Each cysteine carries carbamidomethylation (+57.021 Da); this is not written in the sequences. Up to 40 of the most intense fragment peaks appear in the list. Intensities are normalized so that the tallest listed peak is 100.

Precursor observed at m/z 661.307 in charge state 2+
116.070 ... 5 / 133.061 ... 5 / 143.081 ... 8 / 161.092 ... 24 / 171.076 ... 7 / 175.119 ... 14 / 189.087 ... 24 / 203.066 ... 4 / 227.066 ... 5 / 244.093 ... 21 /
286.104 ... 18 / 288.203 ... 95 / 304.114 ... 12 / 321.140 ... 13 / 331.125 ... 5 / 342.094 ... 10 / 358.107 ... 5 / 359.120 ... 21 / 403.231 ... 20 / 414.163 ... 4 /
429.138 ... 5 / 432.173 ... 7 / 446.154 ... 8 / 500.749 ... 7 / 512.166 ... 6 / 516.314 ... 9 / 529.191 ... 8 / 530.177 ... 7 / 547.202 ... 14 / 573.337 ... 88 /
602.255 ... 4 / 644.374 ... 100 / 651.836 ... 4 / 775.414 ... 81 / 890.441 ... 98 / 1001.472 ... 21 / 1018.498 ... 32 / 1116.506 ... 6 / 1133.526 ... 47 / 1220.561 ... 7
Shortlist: {"TSDQDMAGLDLR": "almost certain, 99%"}
Explained intensity: 92%
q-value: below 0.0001
Protein match: Long-chain-fatty-acid--AMP ligase FadD26 (fadD26, P9WQ43)
Protein positions: 280-291
Species: Mycobacterium tuberculosis
Neutral mass: 1320.599 Da
Residues whose order the peaks leave open: none
Ions assigned: 175.119 y1+ +R | 288.203 y2+ +L | 403.231 y3+ +D | 516.314 y4+ +L | 573.337 y5+ +G | 644.374 y6+ +A | 775.414 y7+ +M | 890.441 y8+ +D | 1018.498 y9+ +Q | 1133.526 y10+ +D | 1220.561 y11+ +S | 189.087 b2+ +TS | 304.114 b3+ +D | 432.173 b4+ +Q | 547.202 b5+ +D | 1001.472 y9-NH3+ | 500.749 y9-H2O++ | 1116.506 y10-NH3+ | 171.076 b2-H2O+ | 286.104 b3-H2O+ | 414.163 b4-H2O+ | 529.191 b5-H2O+ | 530.177 b5-NH3+ | 161.092 a2+ | 203.066 SD internal | 244.093 DQ internal | 331.125 SDQ internal | 359.120 DQD internal | 446.154 SDQD internal

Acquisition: Derived from Mycobacterium tuberculosis H37Rv. The digestion used trypsin. Analysis was carried out on Orbitrap Eclipse.